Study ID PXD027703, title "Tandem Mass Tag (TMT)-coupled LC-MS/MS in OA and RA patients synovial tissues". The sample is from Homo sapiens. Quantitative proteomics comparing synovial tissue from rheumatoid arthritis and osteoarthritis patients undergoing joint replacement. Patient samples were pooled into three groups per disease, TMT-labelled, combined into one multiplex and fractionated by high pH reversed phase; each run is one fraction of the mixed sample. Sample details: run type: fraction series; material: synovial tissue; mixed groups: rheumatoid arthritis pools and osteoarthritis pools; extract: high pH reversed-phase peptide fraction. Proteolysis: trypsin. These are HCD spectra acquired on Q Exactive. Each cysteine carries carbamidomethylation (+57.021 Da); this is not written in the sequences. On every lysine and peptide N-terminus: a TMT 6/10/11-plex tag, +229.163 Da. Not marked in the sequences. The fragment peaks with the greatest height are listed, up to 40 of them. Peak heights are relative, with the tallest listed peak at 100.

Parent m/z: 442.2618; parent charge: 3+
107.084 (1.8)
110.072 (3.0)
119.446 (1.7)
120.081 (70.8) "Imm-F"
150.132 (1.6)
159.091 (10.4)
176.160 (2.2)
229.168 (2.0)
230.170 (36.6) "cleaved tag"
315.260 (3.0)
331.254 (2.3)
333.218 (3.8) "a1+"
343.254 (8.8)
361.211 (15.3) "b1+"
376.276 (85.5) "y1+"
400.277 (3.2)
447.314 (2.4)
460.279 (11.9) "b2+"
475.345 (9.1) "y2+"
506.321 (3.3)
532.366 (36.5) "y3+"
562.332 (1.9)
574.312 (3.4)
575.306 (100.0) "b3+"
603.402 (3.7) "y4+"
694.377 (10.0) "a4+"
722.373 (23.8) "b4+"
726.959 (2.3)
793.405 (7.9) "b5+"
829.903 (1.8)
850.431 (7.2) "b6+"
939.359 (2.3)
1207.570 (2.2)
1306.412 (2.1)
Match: MVDFAGVK (prob. 99%)
Elemental formula: C55[13C]8H103N11[15N]2O15S; Precursor error: +0.7 ppm; Matched intensity: 87%; Backbone bonds with an ion: 7 of 7; Taxon: Homo sapiens; Measured neutral mass: 1323.764 Da